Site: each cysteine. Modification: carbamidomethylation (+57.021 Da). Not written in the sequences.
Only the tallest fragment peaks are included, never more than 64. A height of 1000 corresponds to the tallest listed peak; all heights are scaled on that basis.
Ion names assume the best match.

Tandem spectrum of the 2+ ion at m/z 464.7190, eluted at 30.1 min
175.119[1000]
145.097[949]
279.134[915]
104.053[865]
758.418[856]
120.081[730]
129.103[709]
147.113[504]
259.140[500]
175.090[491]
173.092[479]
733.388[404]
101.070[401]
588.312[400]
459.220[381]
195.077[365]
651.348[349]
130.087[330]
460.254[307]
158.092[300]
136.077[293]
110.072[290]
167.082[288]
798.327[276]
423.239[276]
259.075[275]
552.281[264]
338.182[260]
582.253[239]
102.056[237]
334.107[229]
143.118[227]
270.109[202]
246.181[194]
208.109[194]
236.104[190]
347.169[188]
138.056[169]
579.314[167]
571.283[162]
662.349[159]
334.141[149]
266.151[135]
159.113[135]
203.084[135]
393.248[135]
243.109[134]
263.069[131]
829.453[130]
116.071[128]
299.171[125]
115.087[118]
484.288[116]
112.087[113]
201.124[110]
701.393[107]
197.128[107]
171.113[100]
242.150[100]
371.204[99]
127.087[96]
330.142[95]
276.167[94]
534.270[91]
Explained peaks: Imm-M at 104.053 | Imm-F at 120.081 | y1-H2O at 129.103 | y1-NH3 at 130.087 | y1 at 147.113 | a2 at 175.090 | b2 at 203.084 | y2 at 246.181 | y3 at 393.248 | y5 at 579.314 | y6-CH4SO at 662.349 | y7-CH4SO at 733.388
Plausible peptides:
1. MAM[Oxidation]DAFVK (strong)
Modified residues: oxidation on M3
Theoretical neutral mass: 927.4194 Da
Intensity explained: 26%
Bond coverage: 5 of 7
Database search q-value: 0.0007
Protein: 3-hydroxybutyryl-CoA dehydratase (HMPREF9195_00257, A0AA87TFH5)
Residues: 242-249
Neutral mass: 927.423 Da
Order not shown by the fragments: M1-A2, D4-A5
Probable second peptide in the scan: KNQLLSEDEYR [z=3] - y1 at 175.119 | y2 at 338.182 | b3 at 371.204 | b4 at 484.288 | y4 at 582.253 | y6 at 798.327

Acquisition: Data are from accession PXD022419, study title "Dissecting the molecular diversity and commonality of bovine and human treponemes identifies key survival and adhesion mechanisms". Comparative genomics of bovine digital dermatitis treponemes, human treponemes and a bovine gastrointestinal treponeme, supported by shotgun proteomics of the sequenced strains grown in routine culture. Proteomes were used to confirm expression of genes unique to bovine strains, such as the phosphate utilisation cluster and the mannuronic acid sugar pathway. Enzyme: trypsin. MS used: Q Exactive.